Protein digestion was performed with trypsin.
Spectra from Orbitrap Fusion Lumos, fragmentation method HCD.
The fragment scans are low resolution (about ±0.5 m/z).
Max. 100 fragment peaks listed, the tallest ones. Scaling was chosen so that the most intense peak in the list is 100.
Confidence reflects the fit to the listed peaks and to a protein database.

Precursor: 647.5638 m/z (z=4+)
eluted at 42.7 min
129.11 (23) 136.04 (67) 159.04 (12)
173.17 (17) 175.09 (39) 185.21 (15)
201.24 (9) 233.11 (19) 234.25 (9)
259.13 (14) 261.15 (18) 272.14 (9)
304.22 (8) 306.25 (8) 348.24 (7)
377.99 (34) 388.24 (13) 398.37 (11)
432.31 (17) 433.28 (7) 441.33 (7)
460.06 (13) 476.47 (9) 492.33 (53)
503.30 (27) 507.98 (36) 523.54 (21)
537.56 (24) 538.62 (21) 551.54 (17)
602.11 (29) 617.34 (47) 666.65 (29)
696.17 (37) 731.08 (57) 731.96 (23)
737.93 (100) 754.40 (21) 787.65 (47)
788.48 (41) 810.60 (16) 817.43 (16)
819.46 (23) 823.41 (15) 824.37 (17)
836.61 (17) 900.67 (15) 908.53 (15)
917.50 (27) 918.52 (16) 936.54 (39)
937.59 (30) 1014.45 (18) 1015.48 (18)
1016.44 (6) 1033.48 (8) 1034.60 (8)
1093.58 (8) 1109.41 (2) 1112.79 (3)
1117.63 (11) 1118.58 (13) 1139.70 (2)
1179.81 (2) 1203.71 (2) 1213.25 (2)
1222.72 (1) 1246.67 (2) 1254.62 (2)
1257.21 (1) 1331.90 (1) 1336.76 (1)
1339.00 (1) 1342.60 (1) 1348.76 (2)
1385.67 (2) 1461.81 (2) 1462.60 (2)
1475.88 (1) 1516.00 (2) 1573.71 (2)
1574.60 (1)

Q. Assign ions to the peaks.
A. 175.09: y1 | 432.31: y4 | 503.30: y5 | 617.34: y6 | 754.40: y7 | 377.99: y7(2+) | 917.50: y8 | 1014.45: y9 | 507.98: y9(2+) | 1385.67: y12 | 551.54: y14(3+) | 201.24: b2 | 823.41: b7 | 936.54: b8 | 537.56: b9(2+) | 602.11: b10(2+) | 666.65: b11(2+) | 731.08: b12(2+) | 1573.71: b13 | 787.65: b13(2+) | 272.14: y2-H2O | 817.43: y14-H2O(2+) | 173.17: a2 | 908.53: a8 or b15-H2O(2+) | 136.04: imm Y | 433.28: y4+i | 937.59: b8+i | 1574.60: b13+i

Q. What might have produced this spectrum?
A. VTDRFGFLHEEELPYHNAAADR
ID confidence: 99%
Next best: n/a

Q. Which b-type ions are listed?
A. b2, b7, b8, b9, b10, b11, b12 and b13.